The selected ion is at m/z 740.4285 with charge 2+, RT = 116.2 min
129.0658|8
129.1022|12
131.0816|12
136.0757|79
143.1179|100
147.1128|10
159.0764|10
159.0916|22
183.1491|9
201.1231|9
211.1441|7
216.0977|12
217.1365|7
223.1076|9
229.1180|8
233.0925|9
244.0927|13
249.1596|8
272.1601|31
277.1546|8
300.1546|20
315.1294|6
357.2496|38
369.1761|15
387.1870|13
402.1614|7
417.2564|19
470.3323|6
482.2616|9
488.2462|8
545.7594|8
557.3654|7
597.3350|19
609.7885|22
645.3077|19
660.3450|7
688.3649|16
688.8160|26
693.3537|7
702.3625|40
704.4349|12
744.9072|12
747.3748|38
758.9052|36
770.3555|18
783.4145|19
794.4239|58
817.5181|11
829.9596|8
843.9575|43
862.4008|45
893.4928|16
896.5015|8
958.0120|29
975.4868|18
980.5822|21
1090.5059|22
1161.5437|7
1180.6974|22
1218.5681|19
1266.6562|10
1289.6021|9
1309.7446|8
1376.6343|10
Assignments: 147.1128 = y1; 357.2496 = y3; 470.3323 = y4; 557.3654 = y5; 704.4349 = y6; 817.5181 = y7; 980.5822 = y8; 1180.6974 = y10; 1309.7446 = y11; 300.1546 = b2; 387.1870 = b3; 129.1022 = y1-H2O; 369.1761 = b3-H2O; 482.2616 = b4-H2O; 143.1179 = a1; 272.1601 = a2; 136.0757 = Y immonium
Peptide: [Carbamidomethyl]-LESIYLFSLPIK
Confidence: 85%
Runners-up: another sequence or form (prob. 15%)
Modified residues: carbamidomethylation on the N-terminus; Theoretical neutral mass: 1478.8385 Da; Explained intensity: 35%; Bonds covered: 10 of 11; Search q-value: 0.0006; Source protein: Small ribosomal subunit protein uS5 (LOC113507345, A0A7E5WYR8); Position in protein: 68-79; Precursor neutral mass: 1478.842 Da

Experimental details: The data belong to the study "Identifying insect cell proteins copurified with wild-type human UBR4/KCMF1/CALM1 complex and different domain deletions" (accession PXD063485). organism=Trichoplusia ni. Recorded for this sample: strain: High Five cells; material: purified recombinant human UBR4/KCMF1/CALM1 complex with copurified insect proteins; extract: HisTrap affinity and size-exclusion purification. Cleaved with trypsin. Data were collected with HCD fragmentation on Orbitrap Exploris 480.